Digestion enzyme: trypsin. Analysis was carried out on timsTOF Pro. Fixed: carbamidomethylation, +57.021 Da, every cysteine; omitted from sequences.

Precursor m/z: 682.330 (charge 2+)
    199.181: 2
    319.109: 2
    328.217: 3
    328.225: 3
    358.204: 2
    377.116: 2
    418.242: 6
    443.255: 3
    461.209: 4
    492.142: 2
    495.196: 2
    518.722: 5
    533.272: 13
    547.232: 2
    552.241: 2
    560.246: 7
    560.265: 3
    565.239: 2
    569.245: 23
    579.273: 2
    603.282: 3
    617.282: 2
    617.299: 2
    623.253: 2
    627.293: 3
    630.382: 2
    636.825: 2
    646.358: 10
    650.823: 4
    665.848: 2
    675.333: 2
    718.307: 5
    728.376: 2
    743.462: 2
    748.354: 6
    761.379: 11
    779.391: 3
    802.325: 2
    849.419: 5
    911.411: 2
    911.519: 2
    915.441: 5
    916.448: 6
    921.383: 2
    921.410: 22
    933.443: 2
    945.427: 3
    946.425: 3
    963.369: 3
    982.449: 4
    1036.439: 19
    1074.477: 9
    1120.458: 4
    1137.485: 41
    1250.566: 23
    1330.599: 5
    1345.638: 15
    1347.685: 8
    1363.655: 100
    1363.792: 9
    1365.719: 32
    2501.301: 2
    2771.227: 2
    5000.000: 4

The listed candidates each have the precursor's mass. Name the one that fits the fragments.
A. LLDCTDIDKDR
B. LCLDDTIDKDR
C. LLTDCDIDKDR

C, namely LLTDCDIDKDR. Matching b and y ions: 10 for A, 6 for B and 16 for C.

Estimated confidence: 0.99
Identified fragments: a2+ (199.181), b3+ (328.225), internal TDC (377.116), y3+ (418.242), b4+ (443.255), y7++ (461.209), internal TDCD (492.142), y8++ (518.722), y4+ (533.272), y9-H2O++ (560.246), y9++ (569.245), b5+ (603.282), y10-NH3++ (617.282), y5+ (646.358), b6+ (718.307), y6+ (761.379), y7+ (921.410), b8+ (946.425), y8+ (1036.439), y9-NH3+ (1120.458), y9+ (1137.485), y10+ (1250.566), precursor+ (1363.655)